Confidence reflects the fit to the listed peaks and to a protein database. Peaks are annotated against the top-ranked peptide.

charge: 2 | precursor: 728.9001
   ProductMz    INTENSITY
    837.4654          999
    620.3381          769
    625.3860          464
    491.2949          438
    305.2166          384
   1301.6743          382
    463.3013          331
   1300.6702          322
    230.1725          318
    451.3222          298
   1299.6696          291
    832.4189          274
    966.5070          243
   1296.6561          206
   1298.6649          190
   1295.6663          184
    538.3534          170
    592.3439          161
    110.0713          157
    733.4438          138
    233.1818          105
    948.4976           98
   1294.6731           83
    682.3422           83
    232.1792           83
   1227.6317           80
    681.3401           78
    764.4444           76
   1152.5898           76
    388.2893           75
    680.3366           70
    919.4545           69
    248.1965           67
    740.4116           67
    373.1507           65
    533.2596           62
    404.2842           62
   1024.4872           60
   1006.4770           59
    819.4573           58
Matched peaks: [(451.32, "y1"), (538.35, "y2"), (625.39, "y3"), (740.41, "y4"), (837.47, "y5"), (966.51, "y6"), (491.29, "b1"), (620.34, "b2"), (832.42, "b4"), (919.45, "b5"), (1006.48, "b6"), (819.46, "y5-H2O"), (948.50, "y6-H2O"), (463.30, "a1"), (592.34, "a2"), (305.22, "whole tag")]
Call: (+304.21)-WEPDSSK(+304.21)
Estimated probability: 99%
Calculated mass: 1455.7855 Da; Precursor mass error: +0.1 ppm; Bonds covered: 6 of 6; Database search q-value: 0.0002; From protein: Kinetochore-associated protein 1 (KNTC1, P50748); Location: 233-239; Taxon: Homo sapiens

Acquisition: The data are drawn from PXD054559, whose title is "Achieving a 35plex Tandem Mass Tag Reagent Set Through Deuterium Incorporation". Sample species: Homo sapiens. The proteins were cleaved with trypsin. Fragmentation | HCD.